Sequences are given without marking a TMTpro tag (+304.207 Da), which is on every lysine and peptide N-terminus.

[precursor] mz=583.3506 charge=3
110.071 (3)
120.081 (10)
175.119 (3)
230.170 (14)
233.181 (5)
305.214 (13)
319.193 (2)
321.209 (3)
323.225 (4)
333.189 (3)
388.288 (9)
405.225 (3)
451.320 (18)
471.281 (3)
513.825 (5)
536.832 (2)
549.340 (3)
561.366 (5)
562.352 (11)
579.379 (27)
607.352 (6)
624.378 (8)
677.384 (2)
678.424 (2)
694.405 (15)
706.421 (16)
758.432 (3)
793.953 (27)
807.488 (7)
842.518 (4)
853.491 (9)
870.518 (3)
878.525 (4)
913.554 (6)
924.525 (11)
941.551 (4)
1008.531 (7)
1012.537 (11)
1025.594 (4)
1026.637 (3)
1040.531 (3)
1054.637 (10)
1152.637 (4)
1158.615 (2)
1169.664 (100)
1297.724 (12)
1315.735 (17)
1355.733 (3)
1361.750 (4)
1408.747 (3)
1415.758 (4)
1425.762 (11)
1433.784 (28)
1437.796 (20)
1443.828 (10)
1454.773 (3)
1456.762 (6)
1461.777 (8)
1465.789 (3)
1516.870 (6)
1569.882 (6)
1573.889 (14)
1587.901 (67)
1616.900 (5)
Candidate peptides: {"YRVFALDQK": "almost certain"}
Chemical formula: C69[13C]14H132N16[15N]4O20; Precursor mass error: +1.2 ppm; Share of listed intensity explained: 49%
Peak assignments: {"120.081": "immonium F", "305.214": "intact tag", "451.320": "y1+", "471.281": "b5++", "561.366": "y2-H2O+", "562.352": "y2-NH3+", "579.379": "y2+", "607.352": "b2-NH3+", "624.378": "b2+", "677.384": "y3-NH3+", "694.405": "y3+", "706.421": "b3-NH3+", "807.488": "y4+", "842.518": "a4+", "853.491": "b4-NH3+", "870.518": "b4+", "878.525": "y5+", "913.554": "a5+", "924.525": "b5-NH3+", "941.551": "b5+", "1025.594": "y6+", "1026.637": "a6+", "1054.637": "b6+", "1152.637": "b7-NH3+", "1169.664": "b7+", "1297.724": "b8+"}

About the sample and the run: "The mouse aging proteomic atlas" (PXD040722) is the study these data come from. The sample originates from Mus musculus. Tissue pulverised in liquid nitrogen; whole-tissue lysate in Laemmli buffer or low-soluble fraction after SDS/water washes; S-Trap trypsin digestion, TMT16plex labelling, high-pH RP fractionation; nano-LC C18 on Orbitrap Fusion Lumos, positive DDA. The proteins underwent trypsin digestion. The instrument was Orbitrap Fusion Lumos.